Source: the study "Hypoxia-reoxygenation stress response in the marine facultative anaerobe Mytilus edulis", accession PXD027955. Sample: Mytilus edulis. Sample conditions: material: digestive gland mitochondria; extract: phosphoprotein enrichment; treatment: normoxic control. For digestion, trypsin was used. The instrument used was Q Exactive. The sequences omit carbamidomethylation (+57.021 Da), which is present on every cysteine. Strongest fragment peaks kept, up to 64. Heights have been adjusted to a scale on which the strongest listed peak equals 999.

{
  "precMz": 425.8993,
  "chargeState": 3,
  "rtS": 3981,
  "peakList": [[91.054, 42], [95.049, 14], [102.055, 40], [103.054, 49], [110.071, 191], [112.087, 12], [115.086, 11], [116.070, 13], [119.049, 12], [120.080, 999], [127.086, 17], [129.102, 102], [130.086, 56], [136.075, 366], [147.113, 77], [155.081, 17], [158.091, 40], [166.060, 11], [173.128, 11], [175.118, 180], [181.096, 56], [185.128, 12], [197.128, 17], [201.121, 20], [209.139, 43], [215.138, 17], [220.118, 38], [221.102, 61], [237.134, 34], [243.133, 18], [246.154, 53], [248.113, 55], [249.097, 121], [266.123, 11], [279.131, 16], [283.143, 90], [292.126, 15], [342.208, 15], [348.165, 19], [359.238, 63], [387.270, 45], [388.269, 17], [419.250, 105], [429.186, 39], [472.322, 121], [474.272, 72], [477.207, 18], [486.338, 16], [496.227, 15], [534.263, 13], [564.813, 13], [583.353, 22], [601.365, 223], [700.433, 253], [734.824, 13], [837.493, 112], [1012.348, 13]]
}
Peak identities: y1+ = 175.118, y2+ = 246.154, y3+ = 359.238, y4+ = 472.322, y5+ = 601.365, y6+ = 700.433, y7+ = 837.493, y7++ = 419.250, y9++ = 564.813, y1-NH3+ = 158.091, y3-NH3+ = 342.208, y5-H2O+ = 583.353, y8-H2O++ = 474.272, a2+ = 283.143, int. LA = 185.128, int. HV-CO = 209.139, int. EL-CO = 215.138, int. HV = 237.134, int. EL = 243.133, int. QH = 266.123, int. YQ = 292.126, int. YQH = 429.186, imm(E) = 102.055, imm(H) = 110.071, imm(R-NH3) = 112.087, imm(F) = 120.080, imm(Y) = 136.075
Proposed sequence: FYQHVELLAR
Reliability: very strong
Modifications: none
Chemical formula: C60H90N16O15
Error: -0.8 ppm
Intensity explained: 76%
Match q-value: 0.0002
From protein: protein-tyrosine-phosphatase (MEDL_7018, A0A8S3Q5G3)
Organism: Mytilus edulis
Neutral mass: 1274.676 Da
Stretches of unproven order: Y2-Q3